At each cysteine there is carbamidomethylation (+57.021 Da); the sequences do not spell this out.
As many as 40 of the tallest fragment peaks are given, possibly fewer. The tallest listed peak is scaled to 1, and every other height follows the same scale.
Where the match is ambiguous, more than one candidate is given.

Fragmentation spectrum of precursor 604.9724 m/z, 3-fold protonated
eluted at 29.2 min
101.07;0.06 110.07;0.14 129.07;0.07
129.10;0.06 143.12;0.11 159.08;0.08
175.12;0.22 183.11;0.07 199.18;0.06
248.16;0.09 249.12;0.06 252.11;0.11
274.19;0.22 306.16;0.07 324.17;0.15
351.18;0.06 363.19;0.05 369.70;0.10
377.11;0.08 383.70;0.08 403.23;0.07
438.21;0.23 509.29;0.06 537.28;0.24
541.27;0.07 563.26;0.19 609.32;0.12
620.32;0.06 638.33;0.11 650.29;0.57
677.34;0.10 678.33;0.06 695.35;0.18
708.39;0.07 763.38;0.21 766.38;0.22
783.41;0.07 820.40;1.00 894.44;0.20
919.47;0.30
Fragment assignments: 175.12 (y1), 274.19 (y2), 403.23 (y3), 563.26 (y4), 650.29 (y5), 763.38 (y6), 820.40 (y7), 919.47 (y8), 324.17 (b3), 438.21 (b4), 537.28 (b5), 638.33 (b6), 695.35 (b7), 766.38 (b8), 383.70 (b8^2), 894.44 (b9), 306.16 (b3-H2O), 620.32 (b6-H2O), 677.34 (b7-H2O), 129.07 (int GA), 159.08 (int TG), 252.11 (int HN), 351.18 (int VHN), 377.11 (int SCE), 101.07 (imm Q), 110.07 (imm H)
Peptide: SVHNVTGAQVGLSCEVR
ID confidence: 99%
Alternative assignments: nothing close
Precursor error: +0.3 ppm
Explained intensity: 82%
Backbone bonds with an ion: 14 of 16
Observed mass: 1811.895 Da
Residues the ladder does not order: S1-H3

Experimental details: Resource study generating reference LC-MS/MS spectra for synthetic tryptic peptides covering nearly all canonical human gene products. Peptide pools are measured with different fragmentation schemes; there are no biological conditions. Experimental condition: run type: standard. The fragmentation method was HCD. These are synthetic peptides, not a digest.